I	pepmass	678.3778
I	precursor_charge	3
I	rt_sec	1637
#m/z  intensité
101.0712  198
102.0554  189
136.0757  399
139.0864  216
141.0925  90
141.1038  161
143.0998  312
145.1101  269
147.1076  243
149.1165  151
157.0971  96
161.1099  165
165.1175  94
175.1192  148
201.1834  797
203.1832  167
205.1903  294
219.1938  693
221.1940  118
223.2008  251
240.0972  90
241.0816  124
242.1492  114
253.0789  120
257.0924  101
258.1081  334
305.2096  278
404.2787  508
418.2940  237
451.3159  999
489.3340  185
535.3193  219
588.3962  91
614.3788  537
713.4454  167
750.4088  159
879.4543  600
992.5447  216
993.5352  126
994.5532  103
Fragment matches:
ion	m/z
y1	451.32
y2	614.38
y3	713.45
b1	404.28
b2	535.32
b4	750.41
b5	879.45
imm. Q	101.07
imm. E	102.06
imm. Y	136.08
tag ion	305.21
Peptide matches:
  [+304.2054]-VMSQEIQEAVYK[+304.2054] (confidence 0.99)
Mods: an iTRAQ 8-plex tag on the N-terminus and an iTRAQ 8-plex tag on K12; Chemical formula: C76[13C]14H149N21[15N]2O27S; Theoretical neutral mass: 2032.1124 Da; Backbone bonds with an ion: 7 of 11; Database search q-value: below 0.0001; From protein: Cytoplasmic dynein 1 heavy chain 1 (A0A3Q1GM75); Protein positions: 3245-3256; Taxon: Acanthochromis polyacanthus; Neutral mass: 2032.112 Da; Order taken from the database: S3-Q4, I6-A9

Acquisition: The sample analysed here came from Acanthochromis polyacanthus. Conditions of this sample: material: whole brain; time: juvenile, 5 weeks old; extract: protein, tryptic peptides, SCX fractionated; mixed channels: control and elevated CO2 (short-term, long-term, inter-generational) for sensitive and tolerant parental phenotypes. The proteins were cleaved with trypsin. Mass spectrometer: Q Exactive HF.